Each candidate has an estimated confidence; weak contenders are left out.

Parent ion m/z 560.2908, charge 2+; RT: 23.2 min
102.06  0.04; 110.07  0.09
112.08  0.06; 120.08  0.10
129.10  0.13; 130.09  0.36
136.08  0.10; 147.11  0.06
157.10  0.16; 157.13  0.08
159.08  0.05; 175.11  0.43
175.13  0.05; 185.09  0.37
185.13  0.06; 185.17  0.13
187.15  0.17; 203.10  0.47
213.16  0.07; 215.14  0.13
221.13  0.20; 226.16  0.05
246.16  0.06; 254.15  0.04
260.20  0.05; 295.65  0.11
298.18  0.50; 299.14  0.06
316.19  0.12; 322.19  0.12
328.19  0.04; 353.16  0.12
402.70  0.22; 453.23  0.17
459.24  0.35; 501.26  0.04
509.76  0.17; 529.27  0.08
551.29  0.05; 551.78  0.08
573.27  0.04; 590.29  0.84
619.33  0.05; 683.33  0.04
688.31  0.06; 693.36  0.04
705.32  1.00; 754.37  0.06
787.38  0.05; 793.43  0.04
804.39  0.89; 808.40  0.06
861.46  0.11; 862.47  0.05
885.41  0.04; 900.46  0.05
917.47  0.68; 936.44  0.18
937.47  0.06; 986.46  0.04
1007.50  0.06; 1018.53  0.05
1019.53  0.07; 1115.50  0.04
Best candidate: TTLVDHMFR [high, 99%]
Mods: none; Formula: C49H78N14O14S; Calculated mass: 1118.5543 Da; Matched intensity: 72%
Peak assignments: 110.07 [H immonium], 120.08 [F immonium], 175.11 [a2], 185.09 [b2-H2O], 185.17 [internal-LV-CO], 187.15 [internal-TL-CO], 203.10 [b2], 213.16 [internal-LV], 215.14 [internal-TL], 295.65 [y4++], 298.18 [b3-H2O], 316.19 [b3], 322.19 [y2], 328.19 [internal-LVD], 353.16 [y5++], 402.70 [y6++], 453.23 [y3], 459.24 [y7++], 509.76 [y8++], 551.29 [p-H2O++], 573.27 [y4-NH3], 590.29 [y4], 705.32 [y5], 804.39 [y6], 917.47 [y7], 1018.53 [y8], 1019.53 [y8 isotope]

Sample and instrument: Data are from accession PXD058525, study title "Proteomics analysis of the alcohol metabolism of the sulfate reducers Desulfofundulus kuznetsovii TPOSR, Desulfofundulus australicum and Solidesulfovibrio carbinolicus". Sample details: material: cells; genotype: wild type; treatment: electron donor: ethanol; dose: 20 mM; medium: sulfate basal medium with cobalt and vitamin B12; time: mid-exponential phase. Protease for the digest: trypsin. Mass spectrometer: Orbitrap Exploris 480. Fragmentation method: HCD.